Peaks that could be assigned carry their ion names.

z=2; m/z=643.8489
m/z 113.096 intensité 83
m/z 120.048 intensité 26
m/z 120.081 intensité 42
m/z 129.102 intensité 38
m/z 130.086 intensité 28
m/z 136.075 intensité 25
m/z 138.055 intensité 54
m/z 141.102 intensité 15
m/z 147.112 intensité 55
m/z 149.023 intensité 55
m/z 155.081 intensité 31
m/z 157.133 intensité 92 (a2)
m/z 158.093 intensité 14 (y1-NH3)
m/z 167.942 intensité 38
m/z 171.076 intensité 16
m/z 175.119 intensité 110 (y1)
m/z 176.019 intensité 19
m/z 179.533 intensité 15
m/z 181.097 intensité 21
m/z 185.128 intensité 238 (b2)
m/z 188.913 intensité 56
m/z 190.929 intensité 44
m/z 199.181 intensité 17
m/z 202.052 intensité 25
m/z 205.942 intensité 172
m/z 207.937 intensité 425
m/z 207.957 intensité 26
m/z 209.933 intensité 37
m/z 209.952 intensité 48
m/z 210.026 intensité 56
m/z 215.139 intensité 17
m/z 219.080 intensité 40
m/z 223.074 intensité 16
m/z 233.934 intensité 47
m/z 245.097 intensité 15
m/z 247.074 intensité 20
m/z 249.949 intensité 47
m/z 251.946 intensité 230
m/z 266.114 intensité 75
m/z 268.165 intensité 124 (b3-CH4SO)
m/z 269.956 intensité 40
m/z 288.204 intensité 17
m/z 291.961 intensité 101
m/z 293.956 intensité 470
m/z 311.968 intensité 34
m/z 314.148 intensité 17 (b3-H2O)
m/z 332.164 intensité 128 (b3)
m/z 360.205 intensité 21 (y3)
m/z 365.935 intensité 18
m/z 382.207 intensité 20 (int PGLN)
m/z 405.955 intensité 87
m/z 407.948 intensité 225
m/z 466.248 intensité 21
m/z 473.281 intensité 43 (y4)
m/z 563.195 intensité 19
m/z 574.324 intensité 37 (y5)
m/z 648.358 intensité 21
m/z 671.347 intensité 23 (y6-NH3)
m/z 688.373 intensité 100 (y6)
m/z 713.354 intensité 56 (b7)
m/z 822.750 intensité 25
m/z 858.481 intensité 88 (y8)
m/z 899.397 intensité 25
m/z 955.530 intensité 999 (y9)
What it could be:
- LAM(+15.99)PGLNTLANR	confident
Modified residues: oxidation on M3
Elemental formula: C54H95N17O17S
Calculated mass: 1285.6813 Da
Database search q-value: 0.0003

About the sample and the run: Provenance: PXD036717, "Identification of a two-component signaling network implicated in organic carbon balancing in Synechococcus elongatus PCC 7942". The analysed material came from Synechococcus elongatus PCC 7942 = FACHB-805. Sample conditions: strain: PCC 7942; material: cells; genotype: sucrose export strain (CscB-SPS); extract: streptavidin-enriched biotinylated proteins; comparison: RpaA-APEX2 bait versus parent strain without fusion. Proteolysis was carried out with trypsin. Instrument = Q Exactive. The software merged each recognised isotope cluster into one peak at charge 1.